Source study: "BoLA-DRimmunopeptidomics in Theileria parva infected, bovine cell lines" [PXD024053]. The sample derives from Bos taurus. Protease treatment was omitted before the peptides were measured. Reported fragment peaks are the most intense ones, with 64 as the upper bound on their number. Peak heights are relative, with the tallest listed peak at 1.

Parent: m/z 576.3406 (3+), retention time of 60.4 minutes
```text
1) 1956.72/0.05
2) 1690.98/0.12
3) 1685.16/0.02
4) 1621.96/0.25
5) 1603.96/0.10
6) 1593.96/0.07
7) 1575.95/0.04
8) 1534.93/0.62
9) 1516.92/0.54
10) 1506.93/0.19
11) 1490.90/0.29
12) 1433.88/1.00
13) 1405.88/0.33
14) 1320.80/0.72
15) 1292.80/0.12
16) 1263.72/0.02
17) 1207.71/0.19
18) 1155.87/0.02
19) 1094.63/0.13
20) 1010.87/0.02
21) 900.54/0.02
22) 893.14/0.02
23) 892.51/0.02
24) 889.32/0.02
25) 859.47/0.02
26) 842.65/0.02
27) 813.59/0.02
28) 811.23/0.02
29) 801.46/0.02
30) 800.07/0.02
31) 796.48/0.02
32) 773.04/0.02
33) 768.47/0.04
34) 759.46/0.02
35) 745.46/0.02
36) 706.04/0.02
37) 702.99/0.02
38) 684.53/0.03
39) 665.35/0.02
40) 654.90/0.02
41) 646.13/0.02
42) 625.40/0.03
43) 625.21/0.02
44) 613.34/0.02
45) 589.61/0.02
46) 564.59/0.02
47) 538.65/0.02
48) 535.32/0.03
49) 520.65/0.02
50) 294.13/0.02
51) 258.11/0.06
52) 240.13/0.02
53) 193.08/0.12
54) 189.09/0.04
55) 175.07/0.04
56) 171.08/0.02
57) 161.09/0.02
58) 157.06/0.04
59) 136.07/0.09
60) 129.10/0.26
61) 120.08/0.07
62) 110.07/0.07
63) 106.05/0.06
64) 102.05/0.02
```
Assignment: LRLLEPTRDLLLTSS 0.99
PTMs: none | Theoretical neutral mass: 1725.9989 Da | Error: +0.6 ppm | Share of listed intensity explained: 73% | Bonds covered: 7 of 14 | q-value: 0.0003 | Protein: SLC3A2 protein (SLC3A2, Q08DL0) | Position in protein: 331-345 | Observed mass: 1726.000 Da | Residues the ladder does not order: L1-E5, P6-D9
Peaks accounted for: 106.05 is y1, 193.08 is y2, 294.13 is y3, 625.40 is b5, 1094.63 is b9, 1207.71 is b10, 1320.80 is b11, 1433.88 is b12, 1534.93 is b13, 1621.96 is b14, 175.07 is y2-18, 1516.92 is b13-18, 1603.96 is b14-18, 1292.80 is a11, 1405.88 is a12, 1506.93 is a13, 1593.96 is a14, 161.09 is internal TS-28, 171.08 is internal TS-18, 189.09 is internal TS, 102.05 is immonium E